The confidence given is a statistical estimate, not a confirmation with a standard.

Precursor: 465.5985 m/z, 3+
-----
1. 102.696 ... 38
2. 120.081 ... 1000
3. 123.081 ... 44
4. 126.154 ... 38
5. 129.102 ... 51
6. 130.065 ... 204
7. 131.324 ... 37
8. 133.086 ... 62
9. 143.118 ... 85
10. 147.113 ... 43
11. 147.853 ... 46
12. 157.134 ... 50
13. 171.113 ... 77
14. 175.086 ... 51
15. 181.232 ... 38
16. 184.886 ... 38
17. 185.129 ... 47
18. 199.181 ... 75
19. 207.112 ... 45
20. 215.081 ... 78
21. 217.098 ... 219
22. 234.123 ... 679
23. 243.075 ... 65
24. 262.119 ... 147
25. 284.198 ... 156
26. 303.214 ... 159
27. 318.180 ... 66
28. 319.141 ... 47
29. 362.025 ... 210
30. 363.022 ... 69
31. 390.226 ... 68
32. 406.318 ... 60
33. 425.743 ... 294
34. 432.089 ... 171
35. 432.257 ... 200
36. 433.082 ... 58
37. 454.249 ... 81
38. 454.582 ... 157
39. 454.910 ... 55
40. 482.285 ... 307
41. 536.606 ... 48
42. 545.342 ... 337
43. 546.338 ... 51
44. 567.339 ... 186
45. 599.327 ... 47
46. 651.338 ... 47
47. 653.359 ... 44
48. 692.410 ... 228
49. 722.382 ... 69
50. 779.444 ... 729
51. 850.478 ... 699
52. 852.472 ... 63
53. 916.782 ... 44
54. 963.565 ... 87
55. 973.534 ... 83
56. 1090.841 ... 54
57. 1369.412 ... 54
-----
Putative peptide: NFGLIASFLERK, 99%
Chemical formula: C65H103N17O17 | From protein: Nuclear receptor corepressor 2 (NCOR2, Q9Y618) | Precursor neutral mass: 1393.774 Da | Residues the ladder does not order: N1-F2
Annotation:
- y1, 147.113
- y2, 303.214
- y3, 432.257
- y4, 545.342
- y5, 692.410
- y6, 779.444
- y6²⁺, 390.226
- y7, 850.478
- y7²⁺, 425.743
- y8, 963.565
- y8²⁺, 482.285
- y10²⁺, 567.339
- b2, 262.119
- b3, 319.141
- y1-H2O, 129.102
- a2, 234.123
- int GL-CO, 143.118
- int IA-CO, 157.134
- int GL, 171.113
- int IA, 185.129
- int GLI, 284.198
- int FGL, 318.180
- F immonium, 120.081

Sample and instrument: Sample source (organism): Homo sapiens. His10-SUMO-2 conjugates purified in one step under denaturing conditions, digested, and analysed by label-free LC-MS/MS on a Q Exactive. Sample details: strain: U2OS; extract: His10-SUMO-2 conjugate purification (denaturing). The proteins were cleaved with trypsin. Dissociation method: HCD.